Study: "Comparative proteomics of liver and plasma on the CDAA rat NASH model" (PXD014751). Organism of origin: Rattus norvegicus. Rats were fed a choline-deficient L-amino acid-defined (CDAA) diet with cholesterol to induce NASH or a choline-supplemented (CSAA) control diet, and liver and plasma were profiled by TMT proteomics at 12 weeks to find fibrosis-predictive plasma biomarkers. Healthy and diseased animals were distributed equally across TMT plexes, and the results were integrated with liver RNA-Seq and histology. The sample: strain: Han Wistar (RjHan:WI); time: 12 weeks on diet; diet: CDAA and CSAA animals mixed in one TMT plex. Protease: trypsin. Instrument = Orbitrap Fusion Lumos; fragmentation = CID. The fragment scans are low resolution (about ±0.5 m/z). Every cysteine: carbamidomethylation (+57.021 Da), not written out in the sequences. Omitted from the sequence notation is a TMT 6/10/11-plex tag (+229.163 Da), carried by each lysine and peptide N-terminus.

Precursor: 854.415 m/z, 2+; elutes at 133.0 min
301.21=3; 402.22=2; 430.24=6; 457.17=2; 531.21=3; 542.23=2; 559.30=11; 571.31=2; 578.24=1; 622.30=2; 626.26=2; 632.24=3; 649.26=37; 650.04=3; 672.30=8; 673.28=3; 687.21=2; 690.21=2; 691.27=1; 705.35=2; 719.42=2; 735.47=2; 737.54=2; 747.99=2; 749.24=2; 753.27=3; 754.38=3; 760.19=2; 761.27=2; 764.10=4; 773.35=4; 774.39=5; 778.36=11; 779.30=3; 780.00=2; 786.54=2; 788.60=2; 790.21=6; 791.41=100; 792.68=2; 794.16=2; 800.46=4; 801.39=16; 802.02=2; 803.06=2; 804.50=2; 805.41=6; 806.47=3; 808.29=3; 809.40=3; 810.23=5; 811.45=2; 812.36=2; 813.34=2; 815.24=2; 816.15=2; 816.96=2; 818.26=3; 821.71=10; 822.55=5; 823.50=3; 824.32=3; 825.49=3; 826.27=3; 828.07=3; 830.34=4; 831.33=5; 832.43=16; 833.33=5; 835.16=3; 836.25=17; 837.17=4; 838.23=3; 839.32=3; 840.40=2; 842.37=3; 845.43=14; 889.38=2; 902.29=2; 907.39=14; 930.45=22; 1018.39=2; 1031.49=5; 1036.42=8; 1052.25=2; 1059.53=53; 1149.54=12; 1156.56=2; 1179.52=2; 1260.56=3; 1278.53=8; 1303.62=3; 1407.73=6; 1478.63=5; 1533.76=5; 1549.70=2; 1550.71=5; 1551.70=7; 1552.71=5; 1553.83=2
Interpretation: AEELEEEPFTER
Reliability: confident
Modifications: only the fixed ones
Monoisotopic mass: 1706.8202 Da
Cleavages seen: 10 of 11
Observed mass: 1706.815 Da
Residues the ladder does not order: T10-E11
Assignments: 301.21: b1; 430.24: b2; 531.21: a3; 559.30: b3; 632.24: y5-NH3; 649.26: y5; 672.30: b4; 673.28: b4 iso1; 773.35: a5; 778.36: y6; 779.30: y6 iso1; 801.39: b5; 845.43: parent-H2O^2; 889.38: y7-H2O; 907.39: y7; 930.45: b6; 1031.49: a7; 1036.42: y8; 1059.53: b7; 1149.54: y9; 1156.56: b8; 1260.56: y10-H2O; 1278.53: y10; 1303.62: b9; 1407.73: y11; 1533.76: b11